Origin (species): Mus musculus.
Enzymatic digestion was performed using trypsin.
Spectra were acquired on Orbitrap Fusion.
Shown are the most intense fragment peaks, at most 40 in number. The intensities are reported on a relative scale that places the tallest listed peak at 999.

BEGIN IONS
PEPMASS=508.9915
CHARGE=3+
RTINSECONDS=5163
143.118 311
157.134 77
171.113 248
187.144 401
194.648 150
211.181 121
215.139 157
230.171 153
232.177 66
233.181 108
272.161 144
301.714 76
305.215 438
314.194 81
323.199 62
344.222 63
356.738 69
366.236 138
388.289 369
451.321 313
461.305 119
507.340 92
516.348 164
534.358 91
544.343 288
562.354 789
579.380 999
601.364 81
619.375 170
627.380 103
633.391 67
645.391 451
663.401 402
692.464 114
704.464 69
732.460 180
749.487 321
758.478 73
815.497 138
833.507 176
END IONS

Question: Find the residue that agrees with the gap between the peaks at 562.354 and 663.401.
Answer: The interval measures 101.047 and matches threonine (T), residue mass 101.048.

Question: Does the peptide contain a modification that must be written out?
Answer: Yes, modified as follows: a TMTpro tag on K2 and a TMTpro tag on K9.

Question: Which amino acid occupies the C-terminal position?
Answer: The residue is lysine (K).

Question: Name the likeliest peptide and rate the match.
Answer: EK(tmtpro)TLGLAGK(tmtpro)
Assignment confidence: very strong, 99%

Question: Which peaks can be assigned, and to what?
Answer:
y3: 579.380
b2: 562.354
b3-18: 645.391
whole tag: 305.215
b3: 663.401
internal TL-28: 187.144
y5: 749.487
y1: 451.321
internal LG-28: 143.118
b2-18: 544.343
internal LG: 171.113
y5-17: 732.460
b5: 833.507
internal TL: 215.139
internal TLG: 272.161
b5-18: 815.497
y4: 692.464
a2: 534.358
b4-18: 758.478
internal K(tmtpro)TLG: 704.464
b3-18^2+: 323.199